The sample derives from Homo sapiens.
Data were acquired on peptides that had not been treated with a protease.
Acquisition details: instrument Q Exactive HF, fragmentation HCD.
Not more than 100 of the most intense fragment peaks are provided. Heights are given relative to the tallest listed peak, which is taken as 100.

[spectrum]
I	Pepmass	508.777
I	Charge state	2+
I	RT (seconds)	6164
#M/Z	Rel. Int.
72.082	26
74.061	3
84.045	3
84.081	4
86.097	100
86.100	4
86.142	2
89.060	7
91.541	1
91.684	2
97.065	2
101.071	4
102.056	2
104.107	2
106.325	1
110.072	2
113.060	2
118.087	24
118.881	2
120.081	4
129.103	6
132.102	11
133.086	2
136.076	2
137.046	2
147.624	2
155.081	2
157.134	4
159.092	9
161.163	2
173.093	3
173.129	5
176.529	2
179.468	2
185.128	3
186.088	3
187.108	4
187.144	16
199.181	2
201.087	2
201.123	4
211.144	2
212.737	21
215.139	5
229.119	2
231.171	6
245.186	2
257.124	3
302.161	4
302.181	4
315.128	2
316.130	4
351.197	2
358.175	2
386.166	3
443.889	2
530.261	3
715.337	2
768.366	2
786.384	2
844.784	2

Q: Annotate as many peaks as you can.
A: 118.09 is y1 +V; 231.17 is y2 +L; 215.14 is b2 +TL; 530.26 is b4 +WE; 715.34 is b6 +GQ; 786.38 is b7 +A; 768.37 is b7-H2O; 74.06 is a1; 187.14 is a2; 157.13 is int. AL-CO; 185.13 is int. AL; 186.09 is int. GQ; 257.12 is int. GQA; 315.13 is int. EGQ; 316.13 is int. WE; 386.17 is int. EGQA; 72.08 is Imm-V; 84.05 is Imm-E-H2O; 86.10 is Imm-L/I; 101.07 is Imm-Q; 102.06 is Imm-E; 159.09 is Imm-W

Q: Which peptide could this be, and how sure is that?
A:
#1 TLWEGQALV [confident]

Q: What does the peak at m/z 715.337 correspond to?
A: It is b6 at m/z 715.337: the first 6 residues (TLWEGQ), charge 1+.